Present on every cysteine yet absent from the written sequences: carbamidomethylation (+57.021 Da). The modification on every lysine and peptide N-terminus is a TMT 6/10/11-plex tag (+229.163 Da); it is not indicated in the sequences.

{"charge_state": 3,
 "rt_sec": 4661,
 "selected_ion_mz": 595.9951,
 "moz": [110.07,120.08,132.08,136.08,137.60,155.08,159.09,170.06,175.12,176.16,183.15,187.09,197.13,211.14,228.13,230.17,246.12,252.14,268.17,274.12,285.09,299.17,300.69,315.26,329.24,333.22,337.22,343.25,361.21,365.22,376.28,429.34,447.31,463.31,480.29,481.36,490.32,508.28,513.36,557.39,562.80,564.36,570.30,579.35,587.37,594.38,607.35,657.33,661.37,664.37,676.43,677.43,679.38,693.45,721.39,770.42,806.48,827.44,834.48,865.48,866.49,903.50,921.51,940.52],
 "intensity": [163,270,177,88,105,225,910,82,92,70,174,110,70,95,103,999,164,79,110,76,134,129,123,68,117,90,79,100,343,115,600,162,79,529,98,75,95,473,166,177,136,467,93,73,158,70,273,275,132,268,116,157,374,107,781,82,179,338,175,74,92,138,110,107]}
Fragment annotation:
376.28  y_1
463.31  y_2
564.36  y_3
679.38  y_4
361.21  b_1
508.28  b_2
607.35  b_3
664.37  b_4
721.39  b_5
834.48  b_6
921.51  b_7
661.37  y_4-H2O
903.50  b_7-H2O
333.22  a_1
480.29  a_2
579.35  a_3
806.48  a_6
228.13  internal GGL
246.12  internal SW-CO
274.12  internal SW
120.08  imm F
159.09  imm W
230.17  tag ion
Top hit: MFVGGLSWDTSK - almost certain, 99%
Modifications: only the fixed ones
Matched intensity: 60%
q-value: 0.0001
Organism: Mus musculus
Observed mass: 1784.963 Da

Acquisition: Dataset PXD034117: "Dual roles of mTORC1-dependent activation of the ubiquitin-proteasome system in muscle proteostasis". Sample organism: Mus musculus. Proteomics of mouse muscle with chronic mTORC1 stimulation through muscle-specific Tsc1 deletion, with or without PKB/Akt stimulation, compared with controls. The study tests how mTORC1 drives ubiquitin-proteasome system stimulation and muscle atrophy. Sample details: material: skeletal muscle. The proteins had been digested by trypsin. Acquired on Q Exactive HF.